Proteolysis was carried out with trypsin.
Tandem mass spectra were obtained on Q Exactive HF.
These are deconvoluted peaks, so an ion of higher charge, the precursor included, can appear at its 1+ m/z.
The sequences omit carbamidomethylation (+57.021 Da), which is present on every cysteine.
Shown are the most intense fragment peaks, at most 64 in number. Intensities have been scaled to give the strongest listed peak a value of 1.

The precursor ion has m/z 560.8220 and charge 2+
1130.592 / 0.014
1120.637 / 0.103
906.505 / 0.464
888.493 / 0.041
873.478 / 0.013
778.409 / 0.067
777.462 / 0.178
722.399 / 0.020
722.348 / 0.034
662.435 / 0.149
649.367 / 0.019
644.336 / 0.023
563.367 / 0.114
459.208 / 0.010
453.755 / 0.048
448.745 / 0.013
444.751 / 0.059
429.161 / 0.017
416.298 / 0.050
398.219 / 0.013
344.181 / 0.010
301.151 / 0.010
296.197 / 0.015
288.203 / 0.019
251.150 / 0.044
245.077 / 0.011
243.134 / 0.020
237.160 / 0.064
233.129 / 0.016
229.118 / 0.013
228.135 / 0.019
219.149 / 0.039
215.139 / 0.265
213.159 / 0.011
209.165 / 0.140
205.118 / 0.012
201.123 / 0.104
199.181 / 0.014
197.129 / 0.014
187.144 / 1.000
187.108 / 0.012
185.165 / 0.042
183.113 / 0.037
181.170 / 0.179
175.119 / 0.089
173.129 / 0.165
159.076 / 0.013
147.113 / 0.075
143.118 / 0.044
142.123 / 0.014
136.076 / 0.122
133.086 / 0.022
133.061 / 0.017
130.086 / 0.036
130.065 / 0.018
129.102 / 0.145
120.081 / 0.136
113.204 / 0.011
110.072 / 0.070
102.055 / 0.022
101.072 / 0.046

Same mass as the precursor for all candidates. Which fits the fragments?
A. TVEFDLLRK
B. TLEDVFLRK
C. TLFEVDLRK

Choice B (TLEDVFLRK). Ion matches (b and y): 3 for A, 10 for B and 5 for C.

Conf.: 99%
Peak identities: 187.144 = a2, 906.505 = y7, 215.139 = b2, 777.462 = y6, 662.435 = y5, 129.102 = y1-H2O, 120.081 = imm. F, 563.367 = y4, 1120.637 = precursor, 147.113 = y1, 444.751 = y7-H2O 2+, 416.298 = y3, 453.755 = y7 2+, 888.493 = y7-H2O, 130.086 = y1-NH3, 102.055 = imm. E, 243.134 = internal-LE, 197.129 = b2-H2O, 245.077 = internal-ED, 459.208 = b4, 344.181 = b3